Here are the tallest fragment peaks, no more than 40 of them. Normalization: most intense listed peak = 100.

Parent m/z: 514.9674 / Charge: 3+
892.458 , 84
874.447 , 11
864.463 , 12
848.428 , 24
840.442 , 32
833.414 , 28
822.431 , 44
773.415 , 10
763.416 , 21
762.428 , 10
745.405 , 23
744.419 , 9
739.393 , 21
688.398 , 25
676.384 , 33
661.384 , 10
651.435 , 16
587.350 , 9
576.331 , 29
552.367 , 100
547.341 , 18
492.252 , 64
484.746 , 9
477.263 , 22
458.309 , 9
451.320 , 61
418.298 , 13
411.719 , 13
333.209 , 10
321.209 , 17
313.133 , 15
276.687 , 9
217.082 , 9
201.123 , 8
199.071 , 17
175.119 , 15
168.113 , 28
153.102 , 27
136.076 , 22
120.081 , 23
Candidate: (+304.21)-LEESEVTK(+304.21), probability 0.99
Modifications: a TMTpro tag on the N-terminus and a TMTpro tag on K8; Formula: C55[13C]14H117N11[15N]4O23; Monoisotopic mass: 1541.8798 Da; Explained intensity: 46%; Bonds covered: 7 of 7; Source protein: Protein piccolo (Pclo, Q9QYX7); Protein's organism: Mus musculus; Order taken from the database: none
Annotation: 199.071 is int ES-H2O | 201.123 is int VT | 217.082 is int ES | 276.687 is y2++ | 418.298 is b1 | 451.320 is y1 | 547.341 is b2 | 552.367 is y2 | 651.435 is y3 | 676.384 is b3 | 745.405 is b4-H2O | 763.416 is b4 | 864.463 is a5 | 874.447 is b5-H2O | 892.458 is b5

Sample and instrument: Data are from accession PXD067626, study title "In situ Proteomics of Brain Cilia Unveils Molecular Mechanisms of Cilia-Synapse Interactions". Taxonomy: Mus musculus. Experimental condition: extract: streptavidin-enriched biotinylated proteins; fraction: fraction 2. The protease here was trypsin. Peptides were fragmented with HCD.